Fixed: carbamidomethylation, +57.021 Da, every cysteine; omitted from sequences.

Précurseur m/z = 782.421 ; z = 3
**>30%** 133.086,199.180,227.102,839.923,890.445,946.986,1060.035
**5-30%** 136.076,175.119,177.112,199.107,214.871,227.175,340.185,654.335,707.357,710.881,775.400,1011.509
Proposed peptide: ILPELTEELSGYGLEQLRER
Assignment confidence: 0.90
Other possibilities: none close
PTMs: none
Identified fragments: immonium Y at 136.076, y1 at 175.119, internal PE-CO at 199.107, a2 at 199.180, internal PE at 227.102, b2 at 227.175, internal LPE at 340.185, y11^2 at 654.335, y12^2 at 710.881, y13^2 at 775.400, y14^2 at 839.923, y15^2 at 890.445, y16^2 at 946.986, y17^2 at 1011.509, y18^2 at 1060.035

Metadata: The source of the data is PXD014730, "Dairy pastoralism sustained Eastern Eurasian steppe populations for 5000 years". Conditions of this sample: organism: Homo sapiens (ancient); material: dental calculus; extract: demineralized, SP3 protein extraction. Protease used: trypsin. Spectrometer: Q Exactive.